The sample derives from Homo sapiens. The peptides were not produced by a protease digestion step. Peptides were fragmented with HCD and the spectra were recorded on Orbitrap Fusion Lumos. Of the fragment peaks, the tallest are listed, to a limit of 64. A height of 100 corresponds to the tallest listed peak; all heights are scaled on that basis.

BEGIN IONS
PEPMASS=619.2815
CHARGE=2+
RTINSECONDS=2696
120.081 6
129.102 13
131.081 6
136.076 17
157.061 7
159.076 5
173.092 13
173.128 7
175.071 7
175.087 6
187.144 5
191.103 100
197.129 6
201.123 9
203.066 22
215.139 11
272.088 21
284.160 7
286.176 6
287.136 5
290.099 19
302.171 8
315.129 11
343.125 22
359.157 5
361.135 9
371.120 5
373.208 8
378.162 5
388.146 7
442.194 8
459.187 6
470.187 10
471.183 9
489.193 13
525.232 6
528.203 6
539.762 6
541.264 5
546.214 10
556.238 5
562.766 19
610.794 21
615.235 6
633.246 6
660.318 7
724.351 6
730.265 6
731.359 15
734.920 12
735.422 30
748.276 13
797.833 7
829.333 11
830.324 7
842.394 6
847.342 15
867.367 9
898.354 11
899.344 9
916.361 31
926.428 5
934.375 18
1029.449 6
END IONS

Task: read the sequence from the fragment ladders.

The precursor at m/z 619.2815 with charge 2+ has a neutral mass of 1236.548 Da.

b ladder, starting at 1.007 for a proton, read from the N-terminus:
b2 203.066: +202.059 = tentatively A + M, or C + V, or D + S, order unknown
b3 290.099: +87.033 = S
b4 361.135: +71.036 = A
b5 489.193: +128.058 = Q
b6 546.214: +57.021 = G
b7 633.246: +87.032 = S
b8 748.276: +115.030 = D
b9 847.342: +99.066 = V
b10 934.375: +87.033 = S
Gap from the last b ion to MH+ - H2O: 285.17 = residues left unassigned

From these steps alone: {202.059}SAQGSDVS{285.17}.

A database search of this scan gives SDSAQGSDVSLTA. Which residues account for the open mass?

SD weighs 202.059, for the gap of 202.059.
LTA weighs 285.169, for the gap of 285.17.
The peptide's calculated mass is 1236.547 Da.

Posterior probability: 99%
Assigned peaks: {"int SA-CO": 131.081, "int SA": 159.076, "y2-H2O": 173.092, "int SL-CO": 173.128, "a2": 175.071, "int LT-CO": 187.144, "y2": 191.103, "int LT-H2O": 197.129, "int SL": 201.123, "b2": 203.066, "int LT": 215.139, "b3-H2O": 272.088, "int SLT-H2O": 284.160, "y3-H2O": 286.176, "int SAQ": 287.136, "b3": 290.099, "int SLT": 302.171, "b4-H2O": 343.125, "int GSDV": 359.157, "b4": 361.135, "y4-H2O": 373.208, "int QGSD": 388.146, "b5-H2O": 471.183, "b5": 489.193, "b6-H2O": 528.203, "b6": 546.214, "b7-H2O": 615.235, "b7": 633.246, "b8-H2O": 730.265, "y8-H2O": 731.359, "b8": 748.276, "b9-H2O": 829.333, "b9-NH3": 830.324, "b9": 847.342, "b10-H2O": 916.361, "b10": 934.375, "b11-H2O": 1029.449}